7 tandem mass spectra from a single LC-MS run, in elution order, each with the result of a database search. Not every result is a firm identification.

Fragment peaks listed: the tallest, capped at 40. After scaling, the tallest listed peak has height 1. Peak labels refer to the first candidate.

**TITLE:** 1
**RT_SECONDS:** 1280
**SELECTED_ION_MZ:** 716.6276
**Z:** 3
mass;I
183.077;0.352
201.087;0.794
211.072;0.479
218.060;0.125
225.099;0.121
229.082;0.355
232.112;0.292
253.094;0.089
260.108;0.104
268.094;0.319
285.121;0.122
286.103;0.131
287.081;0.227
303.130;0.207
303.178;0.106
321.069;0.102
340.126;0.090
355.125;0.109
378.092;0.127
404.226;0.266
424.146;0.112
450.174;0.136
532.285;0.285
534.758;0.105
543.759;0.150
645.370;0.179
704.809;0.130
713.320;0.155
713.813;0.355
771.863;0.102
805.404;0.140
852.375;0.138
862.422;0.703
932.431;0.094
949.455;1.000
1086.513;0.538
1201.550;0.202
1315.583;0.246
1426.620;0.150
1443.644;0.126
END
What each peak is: y8 (949.455), a2 (201.087), y7 (862.422), y9 (1086.513), b2-H2O (211.072), b2 (229.082), y12-NH3²⁺ (713.813), b3-H2O (268.094), int. C(+57.02)V-CO (232.112), y4 (532.285), y3 (404.226), y11 (1315.583), y10 (1201.550), y5 (645.370), y12-H2O²⁺ (713.320), y9²⁺ (543.759), y12-NH3 (1426.620), y6 (805.404), b3 (286.103), int. GC(+57.02)C(+57.02) (378.092), y12 (1443.644), int. GC(+57.02) (218.060), int. HS (225.099), y2 (303.178), y9-H2O²⁺ (534.758), int. C(+57.02)V (260.108), int. C(+57.02)C(+57.02) (321.069), y13²⁺ (771.863), y8-NH3 (932.431), int. DHS (340.126), int. DH (253.094)
Leading candidate: (+26.02)-DSGC(+57.02)C(+57.02)VQNDHSGC(+57.02)IQTQR
Certainty: very likely, 90%
Modified residues: an acetaldehyde adduct on the N-terminus, carbamidomethylation on C4, carbamidomethylation on C5 and carbamidomethylation on C13; Share of listed intensity explained: 84%; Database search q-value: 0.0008; Organism: Homo sapiens

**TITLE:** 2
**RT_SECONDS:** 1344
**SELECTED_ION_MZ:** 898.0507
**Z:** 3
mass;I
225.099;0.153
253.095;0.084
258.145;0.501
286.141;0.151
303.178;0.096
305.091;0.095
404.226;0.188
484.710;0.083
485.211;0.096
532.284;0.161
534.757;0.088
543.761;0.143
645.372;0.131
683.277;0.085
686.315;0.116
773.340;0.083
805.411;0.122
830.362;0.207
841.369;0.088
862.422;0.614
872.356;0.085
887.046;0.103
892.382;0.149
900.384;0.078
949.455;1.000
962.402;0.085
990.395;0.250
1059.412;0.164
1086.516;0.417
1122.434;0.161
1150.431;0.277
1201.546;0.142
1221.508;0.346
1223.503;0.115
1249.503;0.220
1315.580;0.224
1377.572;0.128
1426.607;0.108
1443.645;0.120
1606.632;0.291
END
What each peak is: y8 (949.455), y7 (862.422), a2 (258.145), y9 (1086.516), a10 (1221.508), b13 (1606.632), b9 (1150.431), b8 (990.395), y11 (1315.580), b10 (1249.503), b7 (830.362), y3 (404.226), a9 (1122.434), y4 (532.284), int. HS (225.099), b2 (286.141), parent-NH3³⁺ (892.382), y9²⁺ (543.761), y10 (1201.546), y5 (645.372), b11 (1377.572), y6 (805.411), y12 (1443.645), b5 (686.315), y12-NH3 (1426.607), y2 (303.178), int. SGC(+57.02) (305.091), y9-H2O²⁺ (534.757), b14²⁺ (872.356), a8 (962.402), int. DH (253.095), b6 (773.340)
Leading candidate: (+57.02)-DLERDSGC(+57.02)C(+57.02)VQNDHSGC(+57.02)IQTQR
Certainty: likely, 65%
Alternatives: D(+57.02)LERDSGC(+57.02)C(+57.02)VQNDHSGC(+57.02)IQTQR (long shot, 10%); something else (long shot, 25%)

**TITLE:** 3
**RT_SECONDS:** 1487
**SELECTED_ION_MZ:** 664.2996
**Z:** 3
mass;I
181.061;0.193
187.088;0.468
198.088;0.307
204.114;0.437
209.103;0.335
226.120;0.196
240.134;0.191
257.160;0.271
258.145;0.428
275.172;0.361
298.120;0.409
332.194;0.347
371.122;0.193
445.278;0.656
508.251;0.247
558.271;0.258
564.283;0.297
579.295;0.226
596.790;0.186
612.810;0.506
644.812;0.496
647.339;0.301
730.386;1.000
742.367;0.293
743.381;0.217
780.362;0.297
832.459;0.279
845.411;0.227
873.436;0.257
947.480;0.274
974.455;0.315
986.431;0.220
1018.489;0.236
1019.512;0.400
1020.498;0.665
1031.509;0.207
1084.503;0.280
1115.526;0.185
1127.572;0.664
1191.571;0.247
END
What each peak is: y10-CH4SO (1127.572), y4 (445.278), y11²⁺ (644.812), y2-NH3 (258.145), b2-NH3 (298.120), y2 (275.172), y3 (332.194), y6 (647.339), y7 (832.459), y8 (947.480), y2-H2O (257.160), y10 (1191.571)
Leading candidate: WQDDTGPPM(+15.99)DK(+57.02)SDLGQK
Certainty: likely, 70%
Alternatives: something else (long shot, 30%)

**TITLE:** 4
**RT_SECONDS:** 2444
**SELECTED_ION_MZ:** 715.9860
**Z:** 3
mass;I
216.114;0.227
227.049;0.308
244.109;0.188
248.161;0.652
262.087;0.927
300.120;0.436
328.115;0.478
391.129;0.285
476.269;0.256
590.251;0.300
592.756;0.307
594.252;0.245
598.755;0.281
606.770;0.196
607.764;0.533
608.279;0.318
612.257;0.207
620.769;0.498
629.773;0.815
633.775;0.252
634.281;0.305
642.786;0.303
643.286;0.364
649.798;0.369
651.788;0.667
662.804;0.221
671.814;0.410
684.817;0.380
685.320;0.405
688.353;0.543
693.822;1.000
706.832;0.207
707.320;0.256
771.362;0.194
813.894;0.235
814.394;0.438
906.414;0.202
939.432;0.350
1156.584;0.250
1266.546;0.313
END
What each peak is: b2 (262.087), y2 (248.161), y6 (688.353), b12²⁺ (620.769), int. PDD (328.115), y15²⁺ isotope (814.394), b3 (391.129), y4 (476.269), y15²⁺ (813.894)
Leading candidate: TC(+57.02)EEPASSGAHIW(+31.99)PDDITK
Certainty: toss-up, 40%
Alternatives: something else (toss-up, 60%)

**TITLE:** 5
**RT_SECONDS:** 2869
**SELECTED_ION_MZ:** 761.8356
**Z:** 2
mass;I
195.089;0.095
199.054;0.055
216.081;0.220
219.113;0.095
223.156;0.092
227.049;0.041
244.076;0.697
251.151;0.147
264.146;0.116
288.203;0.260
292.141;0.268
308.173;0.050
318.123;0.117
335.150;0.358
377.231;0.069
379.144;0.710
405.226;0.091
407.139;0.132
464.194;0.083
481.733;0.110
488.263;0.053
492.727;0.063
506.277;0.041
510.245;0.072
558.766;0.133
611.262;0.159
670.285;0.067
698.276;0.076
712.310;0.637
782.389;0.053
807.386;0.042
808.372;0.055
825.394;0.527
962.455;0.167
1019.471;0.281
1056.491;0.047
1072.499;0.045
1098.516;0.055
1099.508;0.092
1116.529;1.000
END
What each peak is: y9 (1116.529), a3 (379.144), b2 (244.076), y5 (712.310), y6 (825.394), y2 (335.150), y8 (1019.471), int. PGH (292.141), a2 (216.081), y7 (962.455), y4 (611.262), int. HL (251.151), y9²⁺ (558.766), b3 (407.139), y2-NH3 (318.123), y7²⁺ (481.733), int. GH (195.089), int. HL-CO (223.156), y9-NH3 (1099.508), int. PGHL (405.226), y3 (464.194), b6 (698.276), y8²⁺ (510.245), y9-H2O (1098.516), y6-NH3 (808.372), int. GHL (308.173), y6-H2O (807.386), int. PGHLT (506.277)
Leading candidate: (+26.02)-C(+57.02)GYPGHLTFEC(+57.02)R
Certainty: very likely, 90%
Modified residues: an acetaldehyde adduct on the N-terminus, carbamidomethylation on C1 and carbamidomethylation on C11; Share of listed intensity explained: 87%; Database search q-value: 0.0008; Organism: Homo sapiens

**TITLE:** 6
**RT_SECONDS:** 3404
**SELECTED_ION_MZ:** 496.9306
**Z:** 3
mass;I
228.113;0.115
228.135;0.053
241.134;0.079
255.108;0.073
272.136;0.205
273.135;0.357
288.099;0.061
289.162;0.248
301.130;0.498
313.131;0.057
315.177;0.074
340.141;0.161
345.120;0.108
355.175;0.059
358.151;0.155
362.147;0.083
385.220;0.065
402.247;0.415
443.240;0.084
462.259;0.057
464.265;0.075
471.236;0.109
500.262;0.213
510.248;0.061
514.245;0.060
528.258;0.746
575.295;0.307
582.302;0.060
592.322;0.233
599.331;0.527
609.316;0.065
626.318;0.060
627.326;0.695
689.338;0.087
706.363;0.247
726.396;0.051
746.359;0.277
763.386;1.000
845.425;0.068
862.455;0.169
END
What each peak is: y6 (763.386), b5 (528.258), b6 (627.326), a6 (599.331), b2 (301.130), y3 (402.247), a2 (273.135), y4-NH3 (575.295), y6-NH3 (746.359), y2 (289.162), y5 (706.363), y4 (592.322), a5 (500.262), y2-NH3 (272.136), y7 (862.455), b3-H2O (340.141), b3 (358.151), b4 (471.236), y5-NH3 (689.338), a4 (443.240), int. GNW(+3.99) (362.147), y7-NH3 (845.425), b6-H2O (609.316), y3-NH3 (385.220), b5-H2O (510.248), int. LN (228.135), b7 (726.396)
Leading candidate: HYGLGVVGNW(+3.99)LNR
Certainty: very likely, 90%
Modified residues: oxidation to kynurenine on W10; Molecular formula: C67H101N21O18; Share of listed intensity explained: 88%; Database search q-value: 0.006; Organism: Homo sapiens

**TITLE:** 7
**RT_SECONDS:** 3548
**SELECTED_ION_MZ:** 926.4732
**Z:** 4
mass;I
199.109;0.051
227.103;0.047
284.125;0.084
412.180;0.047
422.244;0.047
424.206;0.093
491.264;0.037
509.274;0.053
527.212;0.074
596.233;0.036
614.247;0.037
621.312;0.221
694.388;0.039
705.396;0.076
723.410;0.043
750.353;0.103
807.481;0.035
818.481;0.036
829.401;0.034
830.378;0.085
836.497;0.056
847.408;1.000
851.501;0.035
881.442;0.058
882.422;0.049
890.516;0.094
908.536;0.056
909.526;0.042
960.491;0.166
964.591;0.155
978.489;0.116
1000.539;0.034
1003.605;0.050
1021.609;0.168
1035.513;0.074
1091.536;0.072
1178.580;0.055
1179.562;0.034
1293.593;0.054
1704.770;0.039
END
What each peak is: y7 (847.408), y5 (621.312), b9 (1021.609), y8 (960.491), y6 (750.353), b8-H2O (890.516), y7²⁺ (424.206), y7-NH3 (830.378), int. PGE (284.125), int. PGEQD (527.212), y9 (1091.536), y10 (1178.580), y11 (1293.593), int. PPNLS (509.274), int. PE-CO (199.109), b9-H2O (1003.605), int. PE (227.103), int. PPNL (422.244), b6 (694.388), y15 (1704.770), int. PGEQDS (614.247), b7 (807.481), y7-H2O (829.401)
Leading candidate: (+57.02)-KPPNLSITIPPPEKETQAPGEQDSMLPEGFQNR
Certainty: long shot, 25%
Alternatives: K(+57.02)PPNLSITIPPPEKETQAPGEQDSMLPEGFQNR (long shot, 10%); something else (likely, 65%)

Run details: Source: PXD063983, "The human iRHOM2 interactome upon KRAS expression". Material from Homo sapiens was analysed. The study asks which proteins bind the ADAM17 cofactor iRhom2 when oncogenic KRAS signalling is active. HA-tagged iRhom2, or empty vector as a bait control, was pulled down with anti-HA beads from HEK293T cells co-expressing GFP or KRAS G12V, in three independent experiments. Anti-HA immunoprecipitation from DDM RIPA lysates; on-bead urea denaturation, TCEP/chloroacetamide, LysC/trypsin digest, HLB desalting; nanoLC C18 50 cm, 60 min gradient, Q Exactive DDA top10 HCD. Sample details: material: cells (anti-HA immunoprecipitate); genotype: HA-iRhom2 wild type; treatment: KRAS G12V expression; medium: DMEM high glucose with 10% FBS; extract: anti-HA pull-down, on-bead tryptic digest. The protein sample was treated with trypsin for digestion. Tandem mass spectra were obtained on Q Exactive by means of HCD fragmentation.